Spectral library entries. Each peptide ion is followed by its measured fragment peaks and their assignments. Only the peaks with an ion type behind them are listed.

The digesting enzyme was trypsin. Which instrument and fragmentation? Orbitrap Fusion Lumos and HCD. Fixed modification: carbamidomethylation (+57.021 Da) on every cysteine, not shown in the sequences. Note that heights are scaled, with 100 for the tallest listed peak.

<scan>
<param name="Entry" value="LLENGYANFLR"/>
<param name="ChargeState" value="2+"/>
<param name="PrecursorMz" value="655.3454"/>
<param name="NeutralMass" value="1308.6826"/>
<ions>
  <ion mz="136.076" intensity="12" assignment="imm Y"/>
  <ion mz="175.119" intensity="17" assignment="y1"/>
  <ion mz="199.180" intensity="100" assignment="a2"/>
  <ion mz="215.139" intensity="9" assignment="int(LE-CO)"/>
  <ion mz="227.175" intensity="34" assignment="b2"/>
  <ion mz="243.134" intensity="10" assignment="int(LE)"/>
  <ion mz="288.204" intensity="8" assignment="y2"/>
  <ion mz="356.217" intensity="6" assignment="b3"/>
  <ion mz="435.271" intensity="5" assignment="y3"/>
  <ion mz="549.314" intensity="15" assignment="y4"/>
  <ion mz="603.324" intensity="4" assignment="y5-NH3"/>
  <ion mz="620.350" intensity="45" assignment="y5"/>
  <ion mz="783.412" intensity="22" assignment="y6"/>
  <ion mz="840.434" intensity="45" assignment="y7"/>
  <ion mz="937.452" intensity="10" assignment="y8-NH3"/>
  <ion mz="954.477" intensity="68" assignment="y8"/>
  <ion mz="1065.515" intensity="14" assignment="y9-H2O"/>
  <ion mz="1066.493" intensity="25" assignment="y9-NH3"/>
  <ion mz="1083.518" intensity="85" assignment="y9"/>
  <ion mz="1179.579" intensity="4" assignment="y10-NH3"/>
  <ion mz="1196.602" intensity="9" assignment="y10"/>
</ions>
</scan>
Probability correct: 0.90